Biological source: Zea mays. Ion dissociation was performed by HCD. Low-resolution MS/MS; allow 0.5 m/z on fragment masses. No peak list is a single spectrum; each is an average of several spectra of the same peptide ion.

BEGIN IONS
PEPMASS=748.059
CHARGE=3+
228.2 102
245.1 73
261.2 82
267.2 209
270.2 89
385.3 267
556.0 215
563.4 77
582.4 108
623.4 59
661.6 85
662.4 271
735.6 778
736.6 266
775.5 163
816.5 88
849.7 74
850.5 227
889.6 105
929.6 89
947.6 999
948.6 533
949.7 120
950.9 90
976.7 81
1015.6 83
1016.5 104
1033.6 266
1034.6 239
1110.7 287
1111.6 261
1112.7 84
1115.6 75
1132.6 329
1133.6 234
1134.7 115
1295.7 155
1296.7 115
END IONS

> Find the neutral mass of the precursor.
2241.155 Da, where the mass equals 3 times (m/z − 1.00728).

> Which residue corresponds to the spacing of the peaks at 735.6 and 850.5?
Peak-to-peak difference 114.9; matches aspartate (D), residue mass 115.0.

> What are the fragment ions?
385.3 is y3 +PLR | 735.6 is y7 | 850.5 is y8 +D | 947.6 is y9 +P | 1110.7 is y10 +Y | 556.0 is y10++ | 267.2 is b2 +HE | 662.4 is b6 | 775.5 is b7 +L | 889.6 is b8 +N | 976.7 is b9 +S | 1033.6 is b10 +G | 1132.6 is b11 +V | 1295.7 is b12 +Y | 270.2 is y2-H2O | 563.4 is y5-H2O | 1015.6 is b10-H2O | 1016.5 is b10-NH3 | 1115.6 is b11-NH3 | 929.6 is b18++ or y9-H2O | 736.6 is y7 M+1 | 948.6 is y9 M+1 | 1133.6 is b11 M+1 | 1296.7 is b12 M+1

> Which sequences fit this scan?
HEPAVQLNSGVYPDGPPVPLR
Certainty: 99%
Could also be: -

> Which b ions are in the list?
b2, b6, b7, b8, b9, b10, b11 and b12.

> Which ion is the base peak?
The peak at m/z 947.6 is the ion y9, which here means the last 9 residues (PDGPPVPLR), charge 1+.

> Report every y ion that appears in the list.
y3, y7, y8, y9 and y10.